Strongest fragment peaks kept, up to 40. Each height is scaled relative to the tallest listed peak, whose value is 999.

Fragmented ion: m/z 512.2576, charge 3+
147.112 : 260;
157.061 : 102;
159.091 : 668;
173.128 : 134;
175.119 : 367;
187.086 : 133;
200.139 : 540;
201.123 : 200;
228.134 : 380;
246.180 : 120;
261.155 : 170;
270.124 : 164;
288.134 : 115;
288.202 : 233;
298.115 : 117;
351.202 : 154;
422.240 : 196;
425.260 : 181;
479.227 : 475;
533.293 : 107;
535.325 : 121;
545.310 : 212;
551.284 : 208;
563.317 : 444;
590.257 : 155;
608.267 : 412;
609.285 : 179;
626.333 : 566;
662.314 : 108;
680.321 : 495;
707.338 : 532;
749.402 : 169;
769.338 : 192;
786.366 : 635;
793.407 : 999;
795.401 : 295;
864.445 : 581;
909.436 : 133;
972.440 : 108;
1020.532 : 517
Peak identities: 159.09: imm(W) | 786.37: y6 | 626.33: y5 | 563.32: b5 | 175.12: y1 | 288.20: y2 | 545.31: b5-H2O | 769.34: y6-NH3 | 425.26: y3 | 749.40: b6 | 535.33: a5 | 972.44: y7
Rank 1: K(+14.02)TFTAWC(+57.02)NSHLR
Probability: 0.85
Calculated monoisotopic mass: 1533.7511 Da
Error: -0.1 ppm
Bonds covered: 6 of 11
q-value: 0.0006
Order not shown by the fragments: K1-A5, N8-S9

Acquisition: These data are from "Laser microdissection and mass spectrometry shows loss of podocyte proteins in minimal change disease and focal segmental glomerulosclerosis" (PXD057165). The sample analysed here came from Homo sapiens. Conditions of this sample: material: kidney glomeruli (laser-microdissected, FFPE biopsy); clinical group: membranous nephropathy. Proteins were proteolysed with trypsin. For these measurements the instrument was Q Exactive.